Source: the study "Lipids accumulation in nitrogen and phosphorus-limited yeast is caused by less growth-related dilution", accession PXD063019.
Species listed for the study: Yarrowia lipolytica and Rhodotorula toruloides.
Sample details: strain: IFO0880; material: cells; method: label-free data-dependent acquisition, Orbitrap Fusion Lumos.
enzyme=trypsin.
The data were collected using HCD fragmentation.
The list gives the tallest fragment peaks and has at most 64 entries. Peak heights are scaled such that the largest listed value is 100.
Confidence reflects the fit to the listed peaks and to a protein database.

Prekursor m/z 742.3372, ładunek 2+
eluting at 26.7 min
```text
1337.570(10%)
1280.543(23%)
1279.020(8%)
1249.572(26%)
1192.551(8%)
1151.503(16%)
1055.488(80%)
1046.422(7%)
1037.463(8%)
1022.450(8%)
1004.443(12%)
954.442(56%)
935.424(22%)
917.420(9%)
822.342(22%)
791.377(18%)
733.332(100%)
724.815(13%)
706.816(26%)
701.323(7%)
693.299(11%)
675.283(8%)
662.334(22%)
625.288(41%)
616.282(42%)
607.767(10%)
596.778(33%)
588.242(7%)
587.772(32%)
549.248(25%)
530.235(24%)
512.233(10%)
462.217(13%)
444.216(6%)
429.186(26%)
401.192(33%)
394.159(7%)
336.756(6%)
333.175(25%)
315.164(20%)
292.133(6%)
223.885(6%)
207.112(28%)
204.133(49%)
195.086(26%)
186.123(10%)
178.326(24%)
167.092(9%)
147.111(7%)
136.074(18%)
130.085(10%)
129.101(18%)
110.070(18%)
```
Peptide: AYGHTYEISEEGK - secure, 99%
Mods: none
Calculated mass: 1482.6627 Da
Mass error: -1.9 ppm
Share of listed intensity explained: 92%
Backbone bonds with an ion: 12 of 12
Fragment matches: precursor-H2O^2+ 733.33; y9 1055.49; y8 954.44; y2 204.13; y11-H2O^2+ 616.28; y11^2+ 625.29; y10^2+ 596.78; a4 401.19; y10-H2O^2+ 587.77; a2 207.11; y12^2+ 706.82; internal GH 195.09; b4 429.19; y11 1249.57; y3 333.18; y5 549.25; b5 530.24; b11 1280.54; y6 662.33; b7 822.34; b8 935.42; y3-H2O 315.16; y7 791.38; H immonium 110.07; Y immonium 136.07; y1-H2O 129.10; b10 1151.50; y4 462.22; b9-H2O 1004.44; b6 693.30; y2-H2O 186.12; b12 1337.57; b5-H2O 512.23; y1-NH3 130.09; internal GH-CO 167.09; b8-H2O 917.42; y9-H2O 1037.46; y10 1192.55; b9 1022.45; b6-H2O 675.28; internal TYE 394.16; y1 147.11; y4-H2O 444.22; b3 292.13